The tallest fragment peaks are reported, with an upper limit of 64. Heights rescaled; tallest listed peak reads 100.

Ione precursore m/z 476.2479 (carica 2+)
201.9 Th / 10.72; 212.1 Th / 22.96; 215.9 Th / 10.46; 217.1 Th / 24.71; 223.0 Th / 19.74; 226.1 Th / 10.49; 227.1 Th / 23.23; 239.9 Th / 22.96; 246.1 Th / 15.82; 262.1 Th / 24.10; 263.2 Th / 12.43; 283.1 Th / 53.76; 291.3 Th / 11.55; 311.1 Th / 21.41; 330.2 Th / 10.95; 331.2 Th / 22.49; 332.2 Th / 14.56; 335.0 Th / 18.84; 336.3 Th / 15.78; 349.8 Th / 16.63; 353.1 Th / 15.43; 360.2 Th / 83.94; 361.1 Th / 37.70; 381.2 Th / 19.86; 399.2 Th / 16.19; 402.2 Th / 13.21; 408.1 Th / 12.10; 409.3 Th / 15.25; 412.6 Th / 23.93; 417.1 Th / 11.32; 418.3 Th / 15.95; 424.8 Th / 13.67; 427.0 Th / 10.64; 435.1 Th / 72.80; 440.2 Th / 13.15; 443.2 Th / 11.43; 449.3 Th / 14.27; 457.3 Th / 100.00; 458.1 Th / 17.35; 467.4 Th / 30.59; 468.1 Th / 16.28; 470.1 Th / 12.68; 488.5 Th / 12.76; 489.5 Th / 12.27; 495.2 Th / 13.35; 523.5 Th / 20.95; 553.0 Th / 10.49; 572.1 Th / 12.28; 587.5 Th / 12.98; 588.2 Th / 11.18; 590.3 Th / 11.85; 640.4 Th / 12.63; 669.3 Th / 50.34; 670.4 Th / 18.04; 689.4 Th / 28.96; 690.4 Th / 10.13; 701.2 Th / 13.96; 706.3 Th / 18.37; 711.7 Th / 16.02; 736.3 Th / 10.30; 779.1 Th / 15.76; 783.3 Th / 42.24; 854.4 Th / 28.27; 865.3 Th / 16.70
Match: PANPDPNVK (confidence 99%)
Intensity explained: 36%
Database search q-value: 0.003
Peptide ends: one end was not made by the enzyme
Residues whose order the peaks leave open: P4-D5, V8-K9
Annotation: y4 457.3, y3 360.2, b3 283.1, y6 669.3, y7 783.3, prec-H2O 2+ 467.4, y8 854.4, b7 706.3, y6 isotope 670.4, y4 isotope 458.1, y2 246.1, b5 495.2, y4-NH3 440.2

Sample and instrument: The biological material was derived from Arabidopsis thaliana. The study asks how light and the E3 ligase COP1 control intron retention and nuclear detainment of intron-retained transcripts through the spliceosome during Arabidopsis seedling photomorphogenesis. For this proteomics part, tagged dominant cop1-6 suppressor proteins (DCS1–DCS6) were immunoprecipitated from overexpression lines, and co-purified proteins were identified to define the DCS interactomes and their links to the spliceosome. Sample details: genotype: DCS5 overexpression (YFP tag); treatment: immunoprecipitation bait DCS5 (YFP tag). The proteins underwent trypsin digestion. How were the spectra acquired? On Orbitrap Fusion, using HCD. MS2 resolution: low (0.5 m/z tolerance).